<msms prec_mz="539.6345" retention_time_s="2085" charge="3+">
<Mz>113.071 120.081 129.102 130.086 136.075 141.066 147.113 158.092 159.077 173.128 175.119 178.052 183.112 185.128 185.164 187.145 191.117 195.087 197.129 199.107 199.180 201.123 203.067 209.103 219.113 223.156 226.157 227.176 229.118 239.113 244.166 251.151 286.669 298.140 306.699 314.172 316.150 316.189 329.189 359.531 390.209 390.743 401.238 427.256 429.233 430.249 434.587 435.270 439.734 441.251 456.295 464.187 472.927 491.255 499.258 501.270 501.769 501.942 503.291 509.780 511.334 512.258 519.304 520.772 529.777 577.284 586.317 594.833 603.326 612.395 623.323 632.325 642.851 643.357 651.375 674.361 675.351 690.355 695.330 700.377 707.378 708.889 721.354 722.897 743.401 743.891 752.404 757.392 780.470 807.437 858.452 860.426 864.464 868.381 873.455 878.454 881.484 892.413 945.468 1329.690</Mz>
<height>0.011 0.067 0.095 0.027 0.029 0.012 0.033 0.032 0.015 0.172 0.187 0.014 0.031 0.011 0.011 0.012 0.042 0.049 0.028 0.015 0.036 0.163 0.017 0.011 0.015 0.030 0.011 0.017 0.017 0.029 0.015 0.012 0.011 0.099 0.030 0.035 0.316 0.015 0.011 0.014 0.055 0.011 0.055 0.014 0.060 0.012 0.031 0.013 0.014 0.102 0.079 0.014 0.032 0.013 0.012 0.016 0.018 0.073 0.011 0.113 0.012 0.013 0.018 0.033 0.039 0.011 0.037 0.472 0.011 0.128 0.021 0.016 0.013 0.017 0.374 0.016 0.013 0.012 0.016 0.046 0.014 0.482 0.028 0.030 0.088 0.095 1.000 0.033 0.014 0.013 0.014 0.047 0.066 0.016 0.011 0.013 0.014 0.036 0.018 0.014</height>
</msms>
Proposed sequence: ISDLIGHGPDRPALR - firm, 99%
PTMs: none
Theoretical neutral mass: 1615.8794 Da
Mass error: +1.4 ppm
Explained intensity: 78%
Bond coverage: 10 of 14
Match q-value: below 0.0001
Residues the ladder does not order: I5-G6, G8-D10, P12-A13
Identified fragments: 175.119 [y1] | 456.295 [y4] | 612.395 [y5] | 306.699 [y5²⁺] | 441.251 [y8²⁺] | 509.780 [y9²⁺] | 594.833 [y11²⁺] | 651.375 [y12²⁺] | 434.587 [y12³⁺] | 708.889 [y13²⁺] | 472.927 [y13³⁺] | 752.404 [y14²⁺] | 501.942 [y14³⁺] | 201.123 [b2] | 316.150 [b3] | 429.233 [b4] | 1329.690 [b13] | 158.092 [y1-NH3] | 864.464 [y8-NH3] | 501.270 [y9-NH3²⁺] | 529.777 [y10-NH3²⁺] | 586.317 [y11-NH3²⁺] | 700.377 [y13-NH3²⁺] | 743.401 [y14-H2O²⁺] | 743.891 [y14-NH3²⁺] | 183.112 [b2-H2O] | 298.140 [b3-H2O] | 173.128 [a2] | 401.238 [a4] | 185.128 [AL internal] | 195.087 [GH internal] | 199.180 [LI-CO internal] | 203.067 [SD internal] | 227.176 [LI internal] | 229.118 [DL internal] | 501.769 [y9-NH3²⁺ iso1]

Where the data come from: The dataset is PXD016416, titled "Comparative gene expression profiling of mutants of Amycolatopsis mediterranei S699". The origin of the sample is Amycolatopsis mediterranei S699. Cleavage enzyme: trypsin. Recorded on Q Exactive.